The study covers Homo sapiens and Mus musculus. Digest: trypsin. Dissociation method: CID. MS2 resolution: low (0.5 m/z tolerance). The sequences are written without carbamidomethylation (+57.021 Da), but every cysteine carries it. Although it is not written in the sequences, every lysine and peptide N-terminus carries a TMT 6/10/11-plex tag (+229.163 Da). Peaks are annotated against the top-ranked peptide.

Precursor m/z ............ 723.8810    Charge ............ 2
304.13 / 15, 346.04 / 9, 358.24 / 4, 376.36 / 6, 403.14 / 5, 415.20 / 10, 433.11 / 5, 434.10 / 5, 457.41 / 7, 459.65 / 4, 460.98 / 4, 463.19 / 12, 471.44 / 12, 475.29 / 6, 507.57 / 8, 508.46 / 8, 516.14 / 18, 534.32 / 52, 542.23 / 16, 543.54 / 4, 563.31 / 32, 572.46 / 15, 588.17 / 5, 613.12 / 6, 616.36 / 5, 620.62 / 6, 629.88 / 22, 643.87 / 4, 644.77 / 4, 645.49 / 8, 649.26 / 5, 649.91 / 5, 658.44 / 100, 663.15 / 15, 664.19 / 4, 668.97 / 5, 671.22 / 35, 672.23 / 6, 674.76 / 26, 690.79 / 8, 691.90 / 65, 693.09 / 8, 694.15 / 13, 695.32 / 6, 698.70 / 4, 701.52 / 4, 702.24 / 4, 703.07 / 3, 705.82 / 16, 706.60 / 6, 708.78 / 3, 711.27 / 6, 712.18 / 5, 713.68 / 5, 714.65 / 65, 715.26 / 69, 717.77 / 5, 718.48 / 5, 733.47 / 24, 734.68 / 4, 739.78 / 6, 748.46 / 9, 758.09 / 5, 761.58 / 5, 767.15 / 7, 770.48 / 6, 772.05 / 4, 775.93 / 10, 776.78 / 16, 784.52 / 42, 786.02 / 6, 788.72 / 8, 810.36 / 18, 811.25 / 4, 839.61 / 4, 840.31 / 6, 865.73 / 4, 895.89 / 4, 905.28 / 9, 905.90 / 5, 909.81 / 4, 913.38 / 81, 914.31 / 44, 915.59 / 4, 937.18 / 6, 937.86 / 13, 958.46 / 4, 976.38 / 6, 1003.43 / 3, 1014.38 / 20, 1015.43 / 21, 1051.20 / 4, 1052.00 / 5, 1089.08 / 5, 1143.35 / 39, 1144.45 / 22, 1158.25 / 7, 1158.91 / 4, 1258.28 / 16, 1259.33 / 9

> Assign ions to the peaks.
mz,ion
304.13,y3 +DGL
433.11,y4 +E
534.32,y5 +T
663.15,y6 +E
905.28,y8 +EL
976.38,y9 +A
358.24,b1 +Q
471.44,b2 +L
542.23,b3 +A
671.22,b4 +E
784.52,b5 +L
913.38,b6 +E
1014.38,b7 +T
1143.35,b8 +E
1258.28,b9 +D
415.20,y4-H2O
516.14,y5-H2O
714.65,parent-H2O++
664.19,y6 isotope
672.23,b4 isotope
914.31,b6 isotope
1144.45,b8 isotope
1259.33,b9 isotope

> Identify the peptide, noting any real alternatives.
{"QLAELETEDGL": "99%"}

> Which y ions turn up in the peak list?
y3, y4, y5, y6, y8 and y9.

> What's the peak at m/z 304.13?
m/z 304.13 is labelled y3, which refers to the last 3 residues (DGL), charge 1+.